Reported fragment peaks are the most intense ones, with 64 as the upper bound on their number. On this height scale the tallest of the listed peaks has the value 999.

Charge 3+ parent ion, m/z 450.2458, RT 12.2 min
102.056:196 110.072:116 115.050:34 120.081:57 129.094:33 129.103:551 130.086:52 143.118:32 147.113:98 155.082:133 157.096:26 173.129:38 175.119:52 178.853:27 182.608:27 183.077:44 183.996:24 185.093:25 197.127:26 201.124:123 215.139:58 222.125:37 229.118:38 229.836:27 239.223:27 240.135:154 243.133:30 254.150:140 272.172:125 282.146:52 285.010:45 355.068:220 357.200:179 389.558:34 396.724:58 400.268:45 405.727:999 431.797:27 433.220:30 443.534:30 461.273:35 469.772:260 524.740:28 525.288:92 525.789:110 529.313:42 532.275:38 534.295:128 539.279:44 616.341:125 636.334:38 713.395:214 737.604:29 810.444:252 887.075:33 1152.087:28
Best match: [Gln->pyro-Glu]-QAVEKPPSEKPR (0.99)
Modifications: cyclisation to pyroglutamate on the N-terminus
Calculated monoisotopic mass: 1347.7147 Da
Share of listed intensity explained: 64%
Cleavages seen: 10 of 11
Protein: Centromere protein V (CENPV, Q7Z7K6)
Protein's organism: Homo sapiens
Measured neutral mass: 1347.716 Da
Order not fixed by the main ion series: Q1-A2
Identified fragments: 102.056 is Imm-E; 155.082 is a2; 157.096 is int. PS-CO; 175.119 is y1; 183.077 is b2; 185.093 is int. PS; 201.124 is int. VE-CO; 229.118 is int. VE; 254.150 is a3; 272.172 is y2; 282.146 is b3; 357.200 is y6++; 389.558 is y10+++; 396.724 is y7-H2O++; 400.268 is y3; 405.727 is y7++; 469.772 is y8++; 525.288 is y9-H2O++; 525.789 is y9-NH3++; 529.313 is y4; 534.295 is y9++; 539.279 is b5; 616.341 is y5; 636.334 is b6; 713.395 is y6; 810.444 is y7

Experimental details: Origin (species): Homo sapiens. Recorded for this sample: run type: fraction series; strain: Hep3B; material: cells; health: hepatocellular carcinoma; method: Q Exactive, data-dependent LC-MS/MS; fraction: fraction 18. Precursors were fragmented using HCD.